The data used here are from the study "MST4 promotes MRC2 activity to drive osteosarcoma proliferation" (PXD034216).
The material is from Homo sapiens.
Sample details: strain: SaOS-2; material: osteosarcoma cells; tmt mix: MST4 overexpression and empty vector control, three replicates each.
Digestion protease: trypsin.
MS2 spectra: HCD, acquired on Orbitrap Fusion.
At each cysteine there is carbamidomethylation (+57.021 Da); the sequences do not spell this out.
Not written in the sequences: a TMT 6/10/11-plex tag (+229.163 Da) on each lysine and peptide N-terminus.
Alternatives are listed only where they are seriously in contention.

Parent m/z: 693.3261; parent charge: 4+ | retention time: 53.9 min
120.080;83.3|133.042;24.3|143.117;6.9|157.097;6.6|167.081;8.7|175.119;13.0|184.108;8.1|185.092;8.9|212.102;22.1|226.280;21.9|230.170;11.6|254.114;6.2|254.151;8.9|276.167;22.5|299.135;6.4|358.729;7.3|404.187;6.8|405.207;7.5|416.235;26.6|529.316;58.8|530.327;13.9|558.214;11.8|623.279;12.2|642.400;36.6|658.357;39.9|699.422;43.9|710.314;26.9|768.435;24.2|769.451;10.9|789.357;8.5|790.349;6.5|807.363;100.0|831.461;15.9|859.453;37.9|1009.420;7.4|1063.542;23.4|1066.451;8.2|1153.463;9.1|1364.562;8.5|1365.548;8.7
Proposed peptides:
1) GELLGCFGLTEPNSGSDPSSMETR (99%)
Mods: only the fixed ones
Calculated mass: 2769.2789 Da
Error: -1.3 ppm
Matched intensity: 82%
Cleavages seen: 16 of 23
Source protein: Glutaryl-CoA dehydrogenase, mitochondrial (GCDH, Q92947)
Position in protein: 171-194
Measured neutral mass: 2769.275 Da
Fragment matches: 807.363 [y7], 120.080 [imm(F)], 529.316 [b3], 699.422 [b5], 859.453 [b6], 642.400 [b4], 710.314 [y6], 416.235 [b2], 133.042 [imm(C(cam))], 1063.542 [b8], 276.167 [y2], 212.102 [int PN], 831.461 [a6], 175.119 [y1], 623.279 [y5], 558.214 [int PNSGSD], 230.170 [intact tag], 1153.463 [y11], 185.092 [int PS], 167.081 [int PS-H2O], 789.357 [y7-H2O], 1364.562 [y13], 1066.451 [y10], 184.108 [int PN-CO], 405.207 [y3], 1009.420 [y9], 404.187 [y7++], 157.097 [int PS-CO], 790.349 [y7-NH3], 299.135 [int PNS]